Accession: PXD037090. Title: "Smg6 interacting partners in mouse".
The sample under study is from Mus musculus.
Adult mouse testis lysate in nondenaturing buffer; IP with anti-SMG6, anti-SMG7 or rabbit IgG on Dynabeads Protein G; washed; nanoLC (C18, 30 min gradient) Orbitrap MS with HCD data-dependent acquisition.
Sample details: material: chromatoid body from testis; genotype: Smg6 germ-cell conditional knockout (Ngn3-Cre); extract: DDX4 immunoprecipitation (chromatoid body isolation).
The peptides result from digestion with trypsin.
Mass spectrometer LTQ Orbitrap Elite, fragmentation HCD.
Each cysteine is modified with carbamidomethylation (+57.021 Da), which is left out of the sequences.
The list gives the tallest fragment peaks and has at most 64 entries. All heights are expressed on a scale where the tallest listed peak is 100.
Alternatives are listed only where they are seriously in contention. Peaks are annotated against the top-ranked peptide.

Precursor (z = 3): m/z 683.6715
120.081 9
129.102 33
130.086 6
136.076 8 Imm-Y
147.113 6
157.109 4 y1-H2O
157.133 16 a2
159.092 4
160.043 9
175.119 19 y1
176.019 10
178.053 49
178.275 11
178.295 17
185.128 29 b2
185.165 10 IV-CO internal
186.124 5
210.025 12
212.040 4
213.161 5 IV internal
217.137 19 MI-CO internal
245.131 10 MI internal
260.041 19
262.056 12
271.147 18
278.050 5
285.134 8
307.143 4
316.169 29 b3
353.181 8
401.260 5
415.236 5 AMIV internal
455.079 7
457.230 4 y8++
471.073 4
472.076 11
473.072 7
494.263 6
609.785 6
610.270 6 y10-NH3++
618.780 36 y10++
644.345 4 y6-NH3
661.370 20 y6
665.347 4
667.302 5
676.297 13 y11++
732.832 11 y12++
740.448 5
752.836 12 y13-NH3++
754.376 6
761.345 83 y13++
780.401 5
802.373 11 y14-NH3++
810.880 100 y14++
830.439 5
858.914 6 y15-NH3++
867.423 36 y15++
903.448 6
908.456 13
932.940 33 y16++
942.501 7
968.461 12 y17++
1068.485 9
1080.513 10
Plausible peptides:
  LAMIVGIDCYHDTTAGRR (prob. 99%)
Modifications: only the fixed ones | Molecular formula: C86H141N27O27S2 | Monoisotopic mass: 2047.9932 Da | Matched intensity: 59% | Bonds covered: 11 of 17 | Organism: Mus musculus | Precursor neutral mass: 2047.993 Da | Order not fixed by the main ion series: C9-Y10, H11-D12, T13-R17